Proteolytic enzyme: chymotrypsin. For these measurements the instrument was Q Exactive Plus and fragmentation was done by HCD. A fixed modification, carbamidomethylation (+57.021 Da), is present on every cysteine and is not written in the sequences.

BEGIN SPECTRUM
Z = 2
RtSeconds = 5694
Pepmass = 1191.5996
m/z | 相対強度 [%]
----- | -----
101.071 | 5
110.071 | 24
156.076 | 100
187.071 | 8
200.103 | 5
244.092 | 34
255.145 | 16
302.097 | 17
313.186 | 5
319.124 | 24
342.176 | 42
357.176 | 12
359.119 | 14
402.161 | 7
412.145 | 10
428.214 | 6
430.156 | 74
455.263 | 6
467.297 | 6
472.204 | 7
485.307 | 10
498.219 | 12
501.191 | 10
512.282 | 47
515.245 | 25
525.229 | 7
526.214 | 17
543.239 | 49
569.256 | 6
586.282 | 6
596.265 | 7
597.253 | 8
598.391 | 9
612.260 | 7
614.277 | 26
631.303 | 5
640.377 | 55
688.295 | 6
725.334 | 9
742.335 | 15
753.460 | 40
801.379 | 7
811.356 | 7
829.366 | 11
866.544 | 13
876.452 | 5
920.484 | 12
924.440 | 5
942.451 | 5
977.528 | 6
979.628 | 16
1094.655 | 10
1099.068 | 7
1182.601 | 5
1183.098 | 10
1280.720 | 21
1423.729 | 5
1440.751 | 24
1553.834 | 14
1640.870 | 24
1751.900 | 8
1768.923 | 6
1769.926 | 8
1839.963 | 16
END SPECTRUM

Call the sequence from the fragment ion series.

Precursor: m/z 1191.5996; charge: 2+; neutral mass: 2381.185 Da.

y ions read from the C-terminal end; the starting point is water plus a proton (19.018):
y1 156.076: +137.058 = H
y2 255.145: +99.069 = V
y3 342.176: +87.031 = S
y4 455.263: +113.087 = L/I
y5 512.282: +57.019 = G
y6 640.377: +128.095 = K
y7 753.460: +113.083 = L/I
y8 866.544: +113.084 = L/I
y9 979.628: +113.084 = L/I
y10 1094.655: +115.027 = D
y 1280.720: +186.065 = a gap that may be W, or A + D, or E + G (this step gives no order)
y 1440.751: +160.031 = C(+57.02)
y 1553.834: +113.083 = L/I
y 1640.870: +87.036 = S
y 1768.923: +128.053 = Q
y 1839.963: +71.040 = A
Going from the last y ion to the whole peptide (MH+): 542.23 = a gap that this step does not resolve

Start at 1.007 (a proton) and follow the b series from the N-terminus:
b 187.071: +186.064 = a gap that may be W, or A + D, or E + G (this step gives no order)
b 302.097: +115.026 = D
b 430.156: +128.059 = Q
b 543.239: +113.083 = L/I
b 614.277: +71.038 = A
b 742.335: +128.058 = Q
b 829.366: +87.031 = S
b 942.451: +113.085 = L/I

Putting the steps together: <gap 186.064>DQLAQSLC<gap 186.065>DLLLKGLSVH. This is not a full sequence. Any L could be I.

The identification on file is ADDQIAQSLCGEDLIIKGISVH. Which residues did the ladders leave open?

The gap of 186.064 is AD, calculated 186.064.
The gap of 186.065 is GE, calculated 186.064.
The peptide's calculated mass is 2381.190 Da.

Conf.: 99%
Explained peaks:
m/z 156.076: y1
m/z 430.156: b4
m/z 640.377: y6
m/z 543.239: b5
m/z 512.282: y5
m/z 342.176: y3
m/z 753.460: y7
m/z 244.092: internal-DQ
m/z 614.277: b6
m/z 515.245: a5
m/z 110.071: immonium H
m/z 1440.751: y13
m/z 1640.870: y15
m/z 1280.720: y12
m/z 302.097: b3
m/z 526.214: b5-NH3
m/z 255.145: y2
m/z 979.628: y9
m/z 1839.963: y17
m/z 742.335: b7
m/z 1553.834: y14
m/z 359.119: internal-DDQ
m/z 866.544: y8
m/z 920.484: y17(2+)
m/z 357.176: internal-DQI
m/z 829.366: b8
m/z 1094.655: y10
m/z 1183.098: parent-H2O(2+) isotope
m/z 412.145: b4-H2O
m/z 597.253: b6-NH3
m/z 187.071: b2
m/z 1751.900: y16-NH3
m/z 1769.926: y16 isotope
m/z 472.204: internal-DDQI
m/z 811.356: b8-H2O
m/z 402.161: a4
m/z 525.229: b5-H2O
m/z 596.265: b6-H2O
m/z 428.214: internal-DQIA
m/z 586.282: a6
m/z 1768.923: y16
m/z 455.263: y4
m/z 313.186: internal-QIA
m/z 1423.729: y13-NH3
m/z 101.071: immonium Q
m/z 876.452: y16-NH3(2+)
m/z 942.451: b9
m/z 1182.601: parent-H2O(2+)
m/z 924.440: b9-H2O
m/z 200.103: internal-AQ